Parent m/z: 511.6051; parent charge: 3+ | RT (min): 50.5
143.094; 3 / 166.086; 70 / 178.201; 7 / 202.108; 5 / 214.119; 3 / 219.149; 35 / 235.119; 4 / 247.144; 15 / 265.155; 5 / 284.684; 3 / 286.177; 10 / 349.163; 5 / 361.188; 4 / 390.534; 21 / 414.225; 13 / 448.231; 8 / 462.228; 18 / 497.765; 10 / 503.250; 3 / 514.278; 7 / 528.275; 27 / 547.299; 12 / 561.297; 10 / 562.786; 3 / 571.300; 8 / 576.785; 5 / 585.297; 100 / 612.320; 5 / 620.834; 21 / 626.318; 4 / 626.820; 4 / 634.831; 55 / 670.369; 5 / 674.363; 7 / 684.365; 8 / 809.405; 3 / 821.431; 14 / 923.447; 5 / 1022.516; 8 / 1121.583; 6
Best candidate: FVNNKAFPHNVVF
Conf.: 0.99
Theoretical neutral mass: 1531.7936 Da
Mass error: -0.1 ppm
Explained intensity: 69%
Bond coverage: 8 of 12
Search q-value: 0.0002
Protein: Plastocyanin (LOC112295042, A9RDX6)
Location: 98-110
Order taken from the database: F1-V2, N4-A6, P8-H9
Matched peaks: 166.086 = y1, 265.155 = y2, 247.144 = b2, 361.188 = b3, 674.363 = b6, 821.431 = b7, 528.275 = b9++, 585.297 = b10++, 634.831 = b11++, 684.365 = b12++, 576.785 = b10-NH3++, 626.318 = b11-NH3++, 219.149 = a2, 214.119 = int. VN, 235.119 = int. PH, 349.163 = int. PHN, 448.231 = int. PHNV, 547.299 = int. PHNVV, 626.820 = b11-NH3++ isotope

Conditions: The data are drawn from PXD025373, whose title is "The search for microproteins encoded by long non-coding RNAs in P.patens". The origin of the sample is Physcomitrium patens. Sample details: material: gametophore; extract: endogenous peptides. Protease: none. The instrument in this experiment was Q Exactive HF; ions were fragmented by HCD.